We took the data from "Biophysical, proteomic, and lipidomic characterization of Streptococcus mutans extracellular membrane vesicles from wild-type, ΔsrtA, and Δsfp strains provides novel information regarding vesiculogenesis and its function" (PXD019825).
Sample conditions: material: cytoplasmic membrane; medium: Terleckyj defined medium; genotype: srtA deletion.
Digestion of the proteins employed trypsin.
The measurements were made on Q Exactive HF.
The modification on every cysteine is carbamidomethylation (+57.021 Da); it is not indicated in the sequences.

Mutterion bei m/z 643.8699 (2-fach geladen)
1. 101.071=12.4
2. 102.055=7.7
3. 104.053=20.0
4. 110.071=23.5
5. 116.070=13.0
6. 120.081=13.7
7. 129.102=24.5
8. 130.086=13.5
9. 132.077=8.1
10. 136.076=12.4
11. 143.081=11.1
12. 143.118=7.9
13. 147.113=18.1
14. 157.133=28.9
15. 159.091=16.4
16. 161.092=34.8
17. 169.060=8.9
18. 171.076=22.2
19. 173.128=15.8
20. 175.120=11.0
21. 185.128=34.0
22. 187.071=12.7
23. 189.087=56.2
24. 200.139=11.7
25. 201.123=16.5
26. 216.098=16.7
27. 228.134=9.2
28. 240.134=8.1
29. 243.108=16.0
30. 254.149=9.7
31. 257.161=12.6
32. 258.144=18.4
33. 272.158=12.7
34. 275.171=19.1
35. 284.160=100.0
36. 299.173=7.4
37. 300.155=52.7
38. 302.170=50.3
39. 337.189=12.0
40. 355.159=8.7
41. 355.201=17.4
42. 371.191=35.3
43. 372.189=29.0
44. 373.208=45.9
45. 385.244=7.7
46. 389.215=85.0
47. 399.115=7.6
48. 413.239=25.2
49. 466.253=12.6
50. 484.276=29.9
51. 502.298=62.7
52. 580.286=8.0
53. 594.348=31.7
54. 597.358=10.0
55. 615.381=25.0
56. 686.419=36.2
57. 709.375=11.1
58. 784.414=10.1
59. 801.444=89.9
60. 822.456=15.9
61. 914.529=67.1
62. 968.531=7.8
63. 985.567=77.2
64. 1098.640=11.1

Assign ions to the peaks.
284.160 b3-H2O; 801.444 y7; 389.215 y3; 985.567 y9; 914.529 y8; 502.298 y4; 189.087 b2; 300.155 internal AID; 302.170 b3; 373.208 b4; 686.419 y6; 371.191 internal AIDA; 161.092 a2; 185.128 internal IA; 372.189 y3-NH3; 157.133 internal IA-CO; 413.239 internal IAID; 615.381 y5; 129.102 y1-H2O; 171.076 b2-H2O; 275.171 y2; 258.144 y2-NH3; 147.113 y1; 355.201 b4-H2O; 201.123 internal SI; 243.108 internal NQ; 173.128 internal SI-CO; 130.086 y1-NH3; 187.071 internal DA; 272.158 internal SIA; 257.161 y2-H2O; 101.071 imm(Q); 200.139 internal IN-CO; 784.414 y7-NH3; 254.149 internal SIA-H2O; 228.134 internal IN; 968.531 y9-NH3; 385.244 internal SIAI

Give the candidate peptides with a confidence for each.
TSIAIDAIINQK, secure, 99%

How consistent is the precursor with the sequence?
The m/z should be 643.8694 in theory, so the error is +0.8 ppm.

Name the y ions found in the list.
y1, y2, y3, y4, y5, y6, y7, y8 and y9.

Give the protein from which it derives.
ATP synthase subunit alpha (atpA, P95787), residues 176 to 187.